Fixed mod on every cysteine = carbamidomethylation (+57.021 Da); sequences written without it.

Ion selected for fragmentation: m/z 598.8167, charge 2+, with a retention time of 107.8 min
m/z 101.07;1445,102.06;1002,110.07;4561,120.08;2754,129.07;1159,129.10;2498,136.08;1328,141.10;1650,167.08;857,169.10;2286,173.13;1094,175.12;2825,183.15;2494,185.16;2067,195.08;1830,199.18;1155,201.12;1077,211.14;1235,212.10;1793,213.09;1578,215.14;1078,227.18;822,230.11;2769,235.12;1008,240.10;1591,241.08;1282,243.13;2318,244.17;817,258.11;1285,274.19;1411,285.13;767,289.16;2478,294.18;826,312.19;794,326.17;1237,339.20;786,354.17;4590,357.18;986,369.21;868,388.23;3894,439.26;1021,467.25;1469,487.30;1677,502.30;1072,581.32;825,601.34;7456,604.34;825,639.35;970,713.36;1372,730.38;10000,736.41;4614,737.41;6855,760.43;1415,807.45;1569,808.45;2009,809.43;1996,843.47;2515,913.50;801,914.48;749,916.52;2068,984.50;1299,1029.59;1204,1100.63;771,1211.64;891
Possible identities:
1. (pyro)-QELLENVVNR [0.99]
PTMs: cyclisation to pyroglutamate on the N-terminus | Precursor error: -0.7 ppm | Order not fixed by the main ion series: Q1-L3
What each peak is:
ion	m/z
imm(Q)	101.07
imm(E)	102.06
y1+	175.12
a2+	213.09
y2+	289.16
a3+	326.17
b3+	354.17
LEN internal	357.18
y3+	388.23
a4+	439.26
b4+	467.25
y4+	487.30
y5+	601.34
y6-NH3+	713.36
y6+	730.38
y7+	843.47
Likely interfering peptide: QEPLTVFHSALENIAPHVEVR, 4+, precursor 597.31. Ions: b2+ 258.11, y2+ 274.19, y4+ 502.30, y5+ 639.35, y6+ 736.41, y7+ 807.45

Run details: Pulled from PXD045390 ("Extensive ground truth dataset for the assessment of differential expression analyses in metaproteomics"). A ground-truth metaproteomics dataset built to benchmark statistical methods for differential protein abundance. Six microbes were grown in biological quadruplicate under one or two conditions (temperature, light, medium, or closely related strains) and their peptides were mixed at defined ratios into three background matrices (mouse feces, sterile corn root, gnotobiotic mouse feces), giving 13 mixes of different complexity in quadruplicate; pure cultures were also measured. Enzyme used for proteolysis: trypsin. Fragmentation: HCD; instrument: Orbitrap Exploris 480.